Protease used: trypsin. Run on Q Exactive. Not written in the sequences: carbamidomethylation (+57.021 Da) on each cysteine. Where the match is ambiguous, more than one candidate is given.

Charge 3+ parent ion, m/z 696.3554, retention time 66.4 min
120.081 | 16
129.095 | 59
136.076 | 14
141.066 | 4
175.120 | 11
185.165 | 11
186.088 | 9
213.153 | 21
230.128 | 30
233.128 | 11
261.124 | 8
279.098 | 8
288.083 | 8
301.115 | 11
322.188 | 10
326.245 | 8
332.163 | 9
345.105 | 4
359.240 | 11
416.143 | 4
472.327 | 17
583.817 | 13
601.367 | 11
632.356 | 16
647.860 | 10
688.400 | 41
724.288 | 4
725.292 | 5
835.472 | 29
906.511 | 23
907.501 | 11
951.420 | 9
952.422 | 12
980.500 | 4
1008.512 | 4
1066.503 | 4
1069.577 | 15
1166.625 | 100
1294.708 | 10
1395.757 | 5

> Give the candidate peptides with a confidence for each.
AGGDDYLTKPYAFSELLAR
Probability correct: 99%

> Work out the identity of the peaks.
120.081 → imm(F)
136.076 → imm(Y)
175.120 → y1
186.088 → b3
233.128 → internal PY-CO
261.124 → internal PY
279.098 → internal DY
288.083 → internal GDD
301.115 → b4
332.163 → internal PYA
345.105 → internal GGDD
359.240 → y3
416.143 → b5
472.327 → y4
583.817 → y10 2+
601.367 → y5
647.860 → y11 2+
688.400 → y6
835.472 → y7
906.511 → y8
1008.512 → y18 2+
1069.577 → y9
1166.625 → y10
1294.708 → y11
1395.757 → y12

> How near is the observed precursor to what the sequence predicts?
Against the calculated m/z of 696.3530, the error is +3.5 ppm.

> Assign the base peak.
m/z 1166.625 is assigned as y10, that is, the last 10 residues (PYAFSELLAR), charge 1+.

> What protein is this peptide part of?
DNA-binding response regulator (BruAb1_0631, Q57EC8), residues 93 to 111.

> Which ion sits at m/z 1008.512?
m/z 1008.512 corresponds to y18 2+, i.e. the last 18 residues (GGDDYLTKPYAFSELLAR), charge 2+.